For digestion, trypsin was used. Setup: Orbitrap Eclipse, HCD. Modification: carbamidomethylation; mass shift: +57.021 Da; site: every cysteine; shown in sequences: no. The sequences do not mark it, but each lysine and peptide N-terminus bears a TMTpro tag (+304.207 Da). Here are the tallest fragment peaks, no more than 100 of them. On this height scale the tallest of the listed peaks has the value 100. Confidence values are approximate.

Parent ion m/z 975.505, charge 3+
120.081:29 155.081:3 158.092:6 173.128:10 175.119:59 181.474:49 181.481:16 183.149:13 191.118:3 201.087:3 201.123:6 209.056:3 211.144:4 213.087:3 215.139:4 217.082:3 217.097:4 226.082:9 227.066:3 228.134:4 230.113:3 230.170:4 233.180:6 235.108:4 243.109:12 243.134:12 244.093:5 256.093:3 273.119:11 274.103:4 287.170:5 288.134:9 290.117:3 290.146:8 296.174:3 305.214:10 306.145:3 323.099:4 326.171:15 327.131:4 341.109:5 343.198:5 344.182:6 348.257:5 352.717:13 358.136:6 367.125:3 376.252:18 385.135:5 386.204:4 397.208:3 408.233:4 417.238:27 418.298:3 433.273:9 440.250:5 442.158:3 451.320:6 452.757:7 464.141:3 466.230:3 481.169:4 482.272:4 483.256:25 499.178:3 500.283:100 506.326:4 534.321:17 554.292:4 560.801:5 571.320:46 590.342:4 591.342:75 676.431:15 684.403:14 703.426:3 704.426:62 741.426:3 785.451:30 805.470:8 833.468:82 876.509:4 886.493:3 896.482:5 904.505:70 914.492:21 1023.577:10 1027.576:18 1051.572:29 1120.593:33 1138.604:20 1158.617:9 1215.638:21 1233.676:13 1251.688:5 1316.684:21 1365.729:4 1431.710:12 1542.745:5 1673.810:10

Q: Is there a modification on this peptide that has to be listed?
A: None.

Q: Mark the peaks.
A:
175.119,y1
290.146,y2
500.283,y4
571.320,y5
684.403,y6
785.451,y7
914.492,y8
1027.576,y9
1158.617,y10
1215.638,y11
1316.684,y12
1431.710,y13
1673.810,y15
376.252,b1
433.273,b2
534.321,b3
591.342,b4
704.426,b5
833.468,b6
904.505,b7
1051.572,b8
1138.604,b9
1251.688,b10
1365.729,b11
158.092,y1-NH3
273.119,y2-NH3
386.204,y3-NH3
482.272,y4-H2O
483.256,y4-NH3
554.292,y5-NH3
896.482,y8-H2O
1542.745,y14-NH3
886.493,b7-H2O
1120.593,b9-H2O
1233.676,b10-H2O
348.257,a1
506.326,a3
676.431,a5
805.470,a6
876.509,a7
1023.577,a8
173.128,SI-CO internal
183.149,PL-CO internal
201.087,EA internal
201.123,SI internal
211.144,PL internal
215.139,TL internal
217.082,DT internal
217.097,FS-H2O internal
228.134,IN internal
235.108,FS internal
243.109,NQ internal
243.134,LE internal
244.093,QD internal
256.093,DTG-H2O internal
274.103,DTG internal
288.134,AFS-H2O internal
290.117,TGM internal
306.145,AFS internal
326.171,PLD internal
344.182,LET internal
358.136,NQD internal
397.208,APLD internal
120.081,immonium F
305.214,whole tag

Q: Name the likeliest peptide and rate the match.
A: AGTGLEAFSINQDTGMLETLAPLDR
Conf.: confident, 99%